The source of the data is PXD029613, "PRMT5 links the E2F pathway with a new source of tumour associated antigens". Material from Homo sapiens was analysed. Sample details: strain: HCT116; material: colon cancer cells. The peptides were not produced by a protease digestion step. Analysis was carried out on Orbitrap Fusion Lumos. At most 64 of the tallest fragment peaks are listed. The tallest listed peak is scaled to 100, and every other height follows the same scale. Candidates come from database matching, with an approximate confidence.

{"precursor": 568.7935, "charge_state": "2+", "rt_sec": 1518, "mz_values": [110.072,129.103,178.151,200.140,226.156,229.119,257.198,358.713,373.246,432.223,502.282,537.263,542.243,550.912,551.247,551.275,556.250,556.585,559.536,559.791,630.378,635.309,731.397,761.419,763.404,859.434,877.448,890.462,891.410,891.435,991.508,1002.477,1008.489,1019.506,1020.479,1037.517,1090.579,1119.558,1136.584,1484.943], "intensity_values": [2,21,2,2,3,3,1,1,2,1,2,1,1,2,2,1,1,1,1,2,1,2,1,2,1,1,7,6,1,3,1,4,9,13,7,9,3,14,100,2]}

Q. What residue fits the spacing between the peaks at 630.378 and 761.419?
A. The residue matching the gap of 131.041 is methionine (M), residue mass 131.040.

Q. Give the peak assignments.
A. 229.119 (y2-H2O), 502.282 (b4), 559.791 (p-H2O++), 630.378 (b5), 635.309 (y5), 761.419 (b6), 763.404 (y6), 859.434 (y7-H2O), 877.448 (y7), 890.462 (b7), 991.508 (a8), 1002.477 (b8-NH3), 1008.489 (y8), 1019.506 (b8), 1136.584 (p)

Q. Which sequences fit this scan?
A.
1. KMNKKMEEV: 99%

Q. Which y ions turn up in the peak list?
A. y5, y6, y7 and y8.

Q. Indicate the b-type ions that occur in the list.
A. b4, b5, b6, b7 and b8.